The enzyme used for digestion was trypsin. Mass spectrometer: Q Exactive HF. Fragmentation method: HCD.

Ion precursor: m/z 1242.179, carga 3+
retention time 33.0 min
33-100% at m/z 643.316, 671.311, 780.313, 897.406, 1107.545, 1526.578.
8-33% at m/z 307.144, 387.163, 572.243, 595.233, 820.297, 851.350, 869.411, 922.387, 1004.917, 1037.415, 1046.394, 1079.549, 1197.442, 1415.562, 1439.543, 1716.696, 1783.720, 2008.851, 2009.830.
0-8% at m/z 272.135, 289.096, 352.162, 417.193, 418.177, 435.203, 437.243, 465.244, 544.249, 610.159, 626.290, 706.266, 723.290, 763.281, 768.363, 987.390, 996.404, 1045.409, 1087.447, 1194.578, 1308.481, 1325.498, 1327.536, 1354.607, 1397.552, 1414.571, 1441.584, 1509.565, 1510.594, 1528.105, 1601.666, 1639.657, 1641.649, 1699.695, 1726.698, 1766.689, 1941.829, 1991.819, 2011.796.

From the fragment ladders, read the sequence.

With a charge of 3+, the precursor at m/z 1242.179 amounts to 3723.515 Da as a neutral molecule.

We read the y series from the C-terminus, starting from water plus a proton (19.018):
y2 307.144: +288.126 = a gap, perhaps C(+57.02) + K
y3 435.203: +128.059 = Q
y4 595.233: +160.030 = C(+57.02)
y5 723.290: +128.057 = Q
y6 780.313: +57.023 = G
y7 851.350: +71.037 = A
y8 922.387: +71.037 = A
y9 1037.415: +115.028 = D
y10 1197.442: +160.027 = C(+57.02)
y11 1325.498: +128.056 = Q
y12 1439.543: +114.045 = N
y13 1526.578: +87.035 = S
y14 1639.657: +113.079 = L/I
y15 1726.698: +87.041 = S
y16 1783.720: +57.022 = G
Difference between MH+ and the last y ion: 1940.80 = an open gap

b ions in order from the N-terminus, measured from a proton (1.007):
b2 272.135: +271.128 = a gap, perhaps D + R
b3 387.163: +115.028 = D
b5 572.243: +185.080 = a gap, perhaps A + N, or G + Q
b6 671.311: +99.068 = V
b7 768.363: +97.052 = P
b8 897.406: +129.043 = E
b10 1107.545: +210.139 = a gap, perhaps L/I + P
b11 1194.578: +87.033 = S
b12 1354.607: +160.029 = C(+57.02)
b14 1601.666: +247.059 = a gap, perhaps C(+57.02) + S
b15 1716.696: +115.030 = D

Joining the ladders at b 1716.696 and y 1783.720: 225.11 = a gap, perhaps P + Q

Partial sequence: [271.128]D[185.080]VPE[210.139]SC(cam)[247.059]D[225.11]GSLSNQC(cam)DAAGQC(cam)Q[288.126]. Mass does not tell L from I, so L stands for either.

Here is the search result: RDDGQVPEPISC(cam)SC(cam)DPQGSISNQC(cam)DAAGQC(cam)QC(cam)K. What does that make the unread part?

271.128 = RD (calculated 271.128)
185.080 = GQ (calculated 185.080)
210.139 = PI (calculated 210.137)
247.059 = SC(cam) (calculated 247.063)
225.11 = PQ (calculated 225.111)
288.126 = C(cam)K (calculated 288.126)
Peptide mass: 3723.508 Da (calculated).

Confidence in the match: 99%
Annotation: 272.135 (b2); 289.096 (int(QC(cam))); 307.144 (y2); 387.163 (b3); 417.193 (y3-H2O); 418.177 (y3-NH3); 435.203 (y3); 437.243 (int(PEPI)); 544.249 (a5); 572.243 (b5); 595.233 (y4); 643.316 (a6); 671.311 (b6); 706.266 (y5-NH3); 723.290 (y5); 763.281 (y6-NH3); 768.363 (b7); 780.313 (y6); 851.350 (y7); 869.411 (a8); 897.406 (b8); 922.387 (y8); 996.404 (y18-NH3++); 1004.917 (y18++); 1037.415 (y9); 1079.549 (a10); 1107.545 (b10); 1194.578 (b11); 1197.442 (y10); 1308.481 (y11-NH3); 1325.498 (y11); 1354.607 (b12); 1414.571 (y25++); 1439.543 (y12); 1509.565 (y13-NH3); 1526.578 (y13); 1601.666 (b14); 1639.657 (y14); 1716.696 (b15); 1726.698 (y15); 1766.689 (y16-NH3); 1783.720 (y16)